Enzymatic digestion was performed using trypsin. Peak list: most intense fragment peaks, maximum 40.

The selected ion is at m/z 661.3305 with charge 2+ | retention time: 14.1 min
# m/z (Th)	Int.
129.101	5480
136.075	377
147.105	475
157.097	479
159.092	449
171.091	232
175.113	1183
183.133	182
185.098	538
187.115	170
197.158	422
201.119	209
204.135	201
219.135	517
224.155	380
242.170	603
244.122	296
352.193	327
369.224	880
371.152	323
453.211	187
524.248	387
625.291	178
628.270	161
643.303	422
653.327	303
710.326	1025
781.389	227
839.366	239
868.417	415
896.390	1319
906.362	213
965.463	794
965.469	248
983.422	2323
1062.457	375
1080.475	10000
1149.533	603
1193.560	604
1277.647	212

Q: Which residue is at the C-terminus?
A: Arginine, R.

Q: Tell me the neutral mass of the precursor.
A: It is 1320.646 Da, since (m/z − 1.00728) × 2 gives that value.

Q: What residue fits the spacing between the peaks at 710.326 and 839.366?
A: gap=129.040; residue=glutamate (E); residue mass=129.043

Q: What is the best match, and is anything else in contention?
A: KLPSGEWAYDR, confident, 99%

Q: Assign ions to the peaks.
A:
m/z 1080.475: y9
m/z 983.422: y8
m/z 896.390: y7
m/z 710.326: y5
m/z 1193.560: y10
m/z 159.092: W immonium
m/z 524.248: y4
m/z 136.075: Y immonium
m/z 1062.457: y9-H2O
m/z 839.366: y6
m/z 781.389: b7-NH3
m/z 453.211: y3
m/z 628.270: int(PSGEWA)